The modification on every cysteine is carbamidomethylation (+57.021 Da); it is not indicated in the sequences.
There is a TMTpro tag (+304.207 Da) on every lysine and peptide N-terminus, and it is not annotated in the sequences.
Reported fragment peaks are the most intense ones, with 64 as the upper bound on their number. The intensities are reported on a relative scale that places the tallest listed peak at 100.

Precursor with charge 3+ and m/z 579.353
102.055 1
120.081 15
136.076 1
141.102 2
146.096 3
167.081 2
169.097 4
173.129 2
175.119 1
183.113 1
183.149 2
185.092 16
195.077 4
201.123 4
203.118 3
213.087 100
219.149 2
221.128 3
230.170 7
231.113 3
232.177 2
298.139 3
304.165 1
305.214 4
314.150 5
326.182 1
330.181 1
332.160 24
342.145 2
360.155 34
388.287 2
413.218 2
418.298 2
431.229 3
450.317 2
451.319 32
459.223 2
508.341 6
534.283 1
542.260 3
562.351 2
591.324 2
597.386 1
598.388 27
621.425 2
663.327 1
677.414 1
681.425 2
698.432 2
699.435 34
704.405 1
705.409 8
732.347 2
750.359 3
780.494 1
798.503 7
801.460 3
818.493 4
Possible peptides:
#1 ITGEIPAEIGK	probable
Modifications: only the fixed ones
Explained intensity: 15%
Backbone bonds with an ion: 6 of 10
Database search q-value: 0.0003
Observed mass: 1735.037 Da
Order taken from the database: T2-E4, P6-E8
Annotation: imm E = 102.06 | intact tag = 305.21 | b1 = 418.30 | y1 = 451.32 | y2 = 508.34 | y3 = 621.43 | a4 = 677.41 | b4 = 705.41 | b5 = 818.49

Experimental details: Species: Arabidopsis thaliana. Digestion enzyme: trypsin. How were the spectra acquired? On Q Exactive HF, using HCD.